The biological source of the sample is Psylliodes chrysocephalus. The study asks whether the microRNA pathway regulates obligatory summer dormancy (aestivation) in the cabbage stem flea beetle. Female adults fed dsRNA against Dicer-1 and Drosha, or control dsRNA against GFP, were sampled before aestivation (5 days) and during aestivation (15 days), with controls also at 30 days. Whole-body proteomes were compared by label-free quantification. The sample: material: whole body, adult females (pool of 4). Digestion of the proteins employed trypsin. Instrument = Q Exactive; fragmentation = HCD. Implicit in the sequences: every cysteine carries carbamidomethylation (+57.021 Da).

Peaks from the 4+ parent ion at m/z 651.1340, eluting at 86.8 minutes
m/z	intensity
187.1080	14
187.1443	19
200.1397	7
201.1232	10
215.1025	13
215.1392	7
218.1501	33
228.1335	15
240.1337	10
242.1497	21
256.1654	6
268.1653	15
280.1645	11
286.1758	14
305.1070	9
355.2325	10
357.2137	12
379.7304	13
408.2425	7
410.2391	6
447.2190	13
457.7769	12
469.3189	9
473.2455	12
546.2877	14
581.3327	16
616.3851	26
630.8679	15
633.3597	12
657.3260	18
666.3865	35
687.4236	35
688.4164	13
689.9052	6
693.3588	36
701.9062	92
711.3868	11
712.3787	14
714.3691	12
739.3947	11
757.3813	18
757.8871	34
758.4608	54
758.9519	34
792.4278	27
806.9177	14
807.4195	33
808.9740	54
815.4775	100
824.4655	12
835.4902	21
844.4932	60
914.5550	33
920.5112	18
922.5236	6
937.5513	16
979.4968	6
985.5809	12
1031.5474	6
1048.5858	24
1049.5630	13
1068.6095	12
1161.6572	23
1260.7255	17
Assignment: KNILFAAGVATLAAVIQKVFVNDAK
How sure: 0.99
Other possibilities: none
Molecular formula: C121H201N31O32
Precursor mass error: +0.6 ppm
Matched intensity: 73%
Backbone bonds with an ion: 18 of 24
Protein's organism: Psylliodes chrysocephalus
Precursor neutral mass: 2600.507 Da
Interpreted peaks: 218.1501 is y2+ | 447.2190 is y4+ | 546.2877 is y5+ | 693.3588 is y6+ | 792.4278 is y7+ | 920.5112 is y8+ | 1048.5858 is y9+ | 1161.6572 is y10+ | 581.3327 is y10++ | 1260.7255 is y11+ | 630.8679 is y11++ | 666.3865 is y12++ | 701.9062 is y13++ | 808.9740 is y15++ | 844.4932 is y16++ | 922.5236 is y18++ | 469.3189 is b4+ | 616.3851 is b5+ | 687.4236 is b6+ | 758.4608 is b7+ | 379.7304 is b7++ | 815.4775 is b8+ | 408.2425 is b8++ | 914.5550 is b9+ | 457.7769 is b9++ | 985.5809 is b10+ | 200.1397 is y2-H2O+ | 201.1232 is y2-NH3+ | 1031.5474 is y9-NH3+ | 835.4902 is y16-H2O++ | 1068.6095 is b11-H2O+ | 187.1443 is internal TL-CO | 215.1392 is internal TL | 228.1335 is internal NI | 242.1497 is internal IQ | 256.1654 is internal LAA | 268.1653 is internal ATL-H2O | 286.1758 is internal ATL | 355.2325 is internal LAAV | 357.2137 is internal ATLA